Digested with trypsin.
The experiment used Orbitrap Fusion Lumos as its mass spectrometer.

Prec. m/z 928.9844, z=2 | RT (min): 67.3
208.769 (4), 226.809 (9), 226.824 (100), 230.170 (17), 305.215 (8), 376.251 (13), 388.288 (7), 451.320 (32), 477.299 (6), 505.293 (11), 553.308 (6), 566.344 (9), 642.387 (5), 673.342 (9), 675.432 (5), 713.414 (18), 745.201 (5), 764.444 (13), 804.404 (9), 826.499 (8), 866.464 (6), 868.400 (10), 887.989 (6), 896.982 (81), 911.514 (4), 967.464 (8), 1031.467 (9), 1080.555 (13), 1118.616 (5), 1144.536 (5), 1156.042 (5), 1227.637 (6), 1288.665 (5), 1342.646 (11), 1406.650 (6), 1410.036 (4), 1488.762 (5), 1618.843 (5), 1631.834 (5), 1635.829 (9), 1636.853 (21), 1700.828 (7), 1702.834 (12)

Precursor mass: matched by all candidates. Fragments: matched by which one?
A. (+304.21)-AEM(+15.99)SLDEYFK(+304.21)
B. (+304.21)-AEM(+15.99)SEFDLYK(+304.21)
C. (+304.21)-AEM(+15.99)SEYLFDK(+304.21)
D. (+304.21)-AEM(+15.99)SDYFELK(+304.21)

Candidate C. How many b and y ions does each candidate match? 6 for A, 6 for B, 11 for C and 5 for D.

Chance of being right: 0.99
What each peak is: cleaved tag = 305.215, b1 = 376.251, y1 = 451.320, a2 = 477.299, b2 = 505.293, y2 = 566.344, y3 = 713.414, b5-CH4SO = 804.404, y4 = 826.499, b5 = 868.400, precursor-CH4SO(2+) = 896.982, b6-CH4SO = 967.464, b6 = 1031.467, b7-CH4SO = 1080.555, y6 = 1118.616, b7 = 1144.536, y8-CH4SO = 1288.665, b9-CH4SO = 1342.646, b9 = 1406.650